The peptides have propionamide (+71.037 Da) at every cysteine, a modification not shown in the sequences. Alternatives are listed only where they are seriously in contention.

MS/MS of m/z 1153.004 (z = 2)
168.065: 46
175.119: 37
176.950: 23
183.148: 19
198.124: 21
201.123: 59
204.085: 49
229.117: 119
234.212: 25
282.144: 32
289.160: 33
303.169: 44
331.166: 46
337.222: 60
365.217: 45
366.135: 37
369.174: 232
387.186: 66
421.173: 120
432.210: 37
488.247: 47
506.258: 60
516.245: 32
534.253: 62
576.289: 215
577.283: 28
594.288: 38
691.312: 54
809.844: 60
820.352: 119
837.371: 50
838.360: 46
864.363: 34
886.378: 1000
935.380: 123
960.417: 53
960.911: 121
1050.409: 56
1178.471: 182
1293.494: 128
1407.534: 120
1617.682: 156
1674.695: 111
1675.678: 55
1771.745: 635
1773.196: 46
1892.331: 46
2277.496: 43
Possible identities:
1. DLTGFPGPLNDQDN(+0.98)EDCINR, probability 99%
PTMs: deamidation on N14
Bonds covered: 15 of 19
Protein: Alpha-2-macroglobulin (A2M, P01023)
Position in protein: 626-645
Observed mass: 2303.993 Da
Residues the ladder does not order: D1-L2, T3-G4, P8-L9, C17-I18
Peak annotations: y15^2+ = 886.378, y15 = 1771.745, b4-H2O = 369.174, y4 = 576.289, y9 = 1178.471, y13 = 1617.682, y10 = 1293.494, y7 = 935.380, y11 = 1407.534, y6 = 820.352, b2 = 229.117, y14 = 1674.695, b4 = 387.186, b5 = 534.253, a5 = 506.258, a2 = 201.123, y8 = 1050.409, y5 = 691.312, PGPL internal = 365.217, PGPLND internal = 594.288, y1 = 175.119, y2 = 289.160, b5-H2O = 516.245

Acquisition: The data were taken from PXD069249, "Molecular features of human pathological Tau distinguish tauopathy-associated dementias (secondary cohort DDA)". Sample origin: Homo sapiens. Brain homogenised, sarkosyl-insoluble fraction isolated, FASP digestion with trypsin, C18 desalting; nanoLC (120 min gradient, C18) on Q Exactive, label-free DDA with HCD. Conditions of this sample: material: brain tissue, Brodmann area 39; extract: sarkosyl-insoluble fraction; clinical group: Pick's disease. Cleavage enzyme: trypsin. Acquired on Q Exactive HF with HCD.